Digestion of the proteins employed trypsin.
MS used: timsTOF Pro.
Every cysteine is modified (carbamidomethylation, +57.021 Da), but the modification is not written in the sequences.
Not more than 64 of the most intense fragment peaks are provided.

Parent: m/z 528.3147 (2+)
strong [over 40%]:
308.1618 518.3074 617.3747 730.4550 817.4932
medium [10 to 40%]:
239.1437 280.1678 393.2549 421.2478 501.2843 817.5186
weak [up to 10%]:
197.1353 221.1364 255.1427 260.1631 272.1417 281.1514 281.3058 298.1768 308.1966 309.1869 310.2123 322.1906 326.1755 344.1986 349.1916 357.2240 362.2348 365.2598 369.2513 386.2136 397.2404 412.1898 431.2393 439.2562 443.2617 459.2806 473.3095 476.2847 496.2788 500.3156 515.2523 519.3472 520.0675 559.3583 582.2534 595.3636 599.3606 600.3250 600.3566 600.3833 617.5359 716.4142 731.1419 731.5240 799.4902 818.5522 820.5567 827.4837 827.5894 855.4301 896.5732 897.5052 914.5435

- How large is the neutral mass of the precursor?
  M = (m/z − 1.00728) × 2 = 1054.615 Da.

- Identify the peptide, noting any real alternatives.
  [Formyl]-IPSIVFPVR (confidence 0.90)

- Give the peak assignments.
  y5	617.3747
y4	518.3074
b3-H2O	308.1618
y7	817.4932
y6	730.4550
y4-NH3	501.2843
b4-H2O	421.2478
b2	239.1437
PSIV internal	397.2404
a3	298.1768
y7-H2O	799.4902
y8	914.5435
b4	439.2562
y5-NH3	600.3566
VFPV internal	443.2617
y6-NH3 2+	357.2240
y5 2+	309.1869
b3	326.1755
y8-NH3	897.5052
VFP internal	344.1986

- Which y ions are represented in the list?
  y4, y5, y6, y7 and y8.

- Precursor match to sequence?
  m/z calculated: 528.3160. Resulting error: -2.5 ppm.

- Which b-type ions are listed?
  b2, b3 and b4.